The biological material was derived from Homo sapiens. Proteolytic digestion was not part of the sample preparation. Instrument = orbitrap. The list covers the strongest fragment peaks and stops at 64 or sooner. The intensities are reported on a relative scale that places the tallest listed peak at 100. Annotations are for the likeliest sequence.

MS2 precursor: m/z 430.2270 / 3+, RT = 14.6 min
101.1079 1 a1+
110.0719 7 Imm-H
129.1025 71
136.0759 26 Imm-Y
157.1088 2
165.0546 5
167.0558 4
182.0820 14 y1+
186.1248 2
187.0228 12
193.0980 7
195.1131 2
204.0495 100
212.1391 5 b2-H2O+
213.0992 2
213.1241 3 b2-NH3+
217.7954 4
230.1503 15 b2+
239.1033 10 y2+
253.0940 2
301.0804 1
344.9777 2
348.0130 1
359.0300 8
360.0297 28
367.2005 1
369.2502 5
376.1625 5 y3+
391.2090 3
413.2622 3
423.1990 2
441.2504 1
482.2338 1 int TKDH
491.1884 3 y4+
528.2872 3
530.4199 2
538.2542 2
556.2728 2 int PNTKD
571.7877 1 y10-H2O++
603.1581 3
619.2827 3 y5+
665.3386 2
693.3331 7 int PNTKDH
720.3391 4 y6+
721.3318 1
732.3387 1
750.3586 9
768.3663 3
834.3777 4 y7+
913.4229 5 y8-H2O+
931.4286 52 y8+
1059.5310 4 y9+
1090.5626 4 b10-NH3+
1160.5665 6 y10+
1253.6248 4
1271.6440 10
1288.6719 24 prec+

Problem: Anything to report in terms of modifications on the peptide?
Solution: None to report.

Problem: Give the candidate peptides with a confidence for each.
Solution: KTKPNTKDHGY - confident, 99%

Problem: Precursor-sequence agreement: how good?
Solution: The computed m/z is 430.2263; the error is therefore +1.6 ppm.

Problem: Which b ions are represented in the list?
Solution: b2.

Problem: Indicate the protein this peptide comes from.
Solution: SWI/SNF-related matrix-associated actin-dependent regulator of chromatin subfamily B member 1 (SMARCB1, Q12824), residues 71 to 81.